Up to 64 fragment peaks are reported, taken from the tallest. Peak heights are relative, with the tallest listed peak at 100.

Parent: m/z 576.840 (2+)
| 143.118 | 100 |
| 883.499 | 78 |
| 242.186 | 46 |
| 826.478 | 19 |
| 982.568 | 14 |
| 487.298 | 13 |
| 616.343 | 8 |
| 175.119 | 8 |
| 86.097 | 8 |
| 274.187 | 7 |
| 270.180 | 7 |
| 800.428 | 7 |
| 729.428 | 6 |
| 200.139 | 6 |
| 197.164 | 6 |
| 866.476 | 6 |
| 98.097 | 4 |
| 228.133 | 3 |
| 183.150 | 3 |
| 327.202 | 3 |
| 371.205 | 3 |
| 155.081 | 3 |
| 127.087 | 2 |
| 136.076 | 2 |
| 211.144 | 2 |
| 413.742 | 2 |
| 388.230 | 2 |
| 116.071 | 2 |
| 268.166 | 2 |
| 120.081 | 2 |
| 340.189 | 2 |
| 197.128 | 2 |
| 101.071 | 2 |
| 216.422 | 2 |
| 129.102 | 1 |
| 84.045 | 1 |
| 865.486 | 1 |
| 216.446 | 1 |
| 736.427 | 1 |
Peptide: [+57.0215]-IVGPLEVNVR
Certainty: likely
Assignments:
143.118 → a1
883.499 → y8
242.186 → a2
826.478 → y7
982.568 → y9
487.298 → y4
616.343 → y5
175.119 → y1
86.097 → imm(L/I)
274.187 → y2
270.180 → b2
729.428 → y6
866.476 → y8-NH3
183.150 → int. PL-CO
327.202 → b3
371.205 → y3-NH3
155.081 → int. GP
127.087 → int. GP-CO
211.144 → int. PL
413.742 → y7^2
388.230 → y3
268.166 → int. GPL
340.189 → int. PLE
84.045 → imm(E-H2O)
865.486 → y8-H2O

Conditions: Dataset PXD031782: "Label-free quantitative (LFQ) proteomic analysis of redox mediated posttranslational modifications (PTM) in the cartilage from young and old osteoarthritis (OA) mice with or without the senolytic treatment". The sample was obtained from Mus musculus. Experimental condition: strain: C57BL/6; material: knee joint cartilage; health: osteoarthritis (anterior cruciate ligament transection). The proteins underwent trypsin digestion. Instrument of acquisition: Q Exactive HF.